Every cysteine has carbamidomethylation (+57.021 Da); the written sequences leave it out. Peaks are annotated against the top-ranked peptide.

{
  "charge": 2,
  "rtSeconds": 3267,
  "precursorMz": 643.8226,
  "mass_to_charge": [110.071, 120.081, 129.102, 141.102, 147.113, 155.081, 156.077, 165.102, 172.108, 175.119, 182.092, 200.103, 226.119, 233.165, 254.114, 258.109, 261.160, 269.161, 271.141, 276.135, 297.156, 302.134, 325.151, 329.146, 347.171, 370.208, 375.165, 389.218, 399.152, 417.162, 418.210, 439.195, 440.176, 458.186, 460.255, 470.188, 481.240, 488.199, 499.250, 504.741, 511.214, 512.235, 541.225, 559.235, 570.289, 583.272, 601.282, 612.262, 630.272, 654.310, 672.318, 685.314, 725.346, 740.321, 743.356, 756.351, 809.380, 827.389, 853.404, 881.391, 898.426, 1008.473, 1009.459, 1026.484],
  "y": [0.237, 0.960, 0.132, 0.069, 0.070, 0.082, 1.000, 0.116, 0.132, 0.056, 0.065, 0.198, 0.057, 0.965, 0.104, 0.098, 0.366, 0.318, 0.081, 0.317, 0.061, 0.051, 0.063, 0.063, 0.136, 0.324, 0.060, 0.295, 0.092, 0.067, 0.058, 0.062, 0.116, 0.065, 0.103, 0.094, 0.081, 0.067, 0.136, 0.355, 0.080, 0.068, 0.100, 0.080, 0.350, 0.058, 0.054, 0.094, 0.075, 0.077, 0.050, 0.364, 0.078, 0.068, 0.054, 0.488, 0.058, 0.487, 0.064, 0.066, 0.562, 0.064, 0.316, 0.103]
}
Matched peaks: y1+ (156.077) | a2+ (233.165) | Imm-F (120.081) | y9+ (898.426) | y7+ (756.351) | y8+ (827.389) | b2+ (261.160) | y6+ (685.314) | y10-H2O++ (504.741) | y5+ (570.289) | y3+ (370.208) | y2+ (269.161) | int. FQ (276.135) | y10-NH3+ (1009.459) | b3+ (389.218) | Imm-H (110.071) | int. QA (200.103) | int. FQA (347.171) | y4+ (499.250) | int. QA-CO (172.108) | y10+ (1026.484) | b4+ (460.255) | int. AAD (258.109) | int. QAA (271.141) | y4-H2O+ (481.240) | int. DAET (417.162) | y10-H2O+ (1008.473) | int. AAAD (329.146) | y8-H2O+ (809.380) | int. FQAA (418.210) | int. AET (302.134)
Top candidate: LFQAAADAETLH
Reliability: 0.99
Modifications: none; Mass error: +0.3 ppm; Intensity explained: 79%; Bonds covered: 10 of 11; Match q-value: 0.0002; Precursor neutral mass: 1285.631 Da; Specificity: one end was not made by the enzyme

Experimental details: Enzyme: trypsin. Instrument: Orbitrap Exploris 480 (fragmentation by HCD).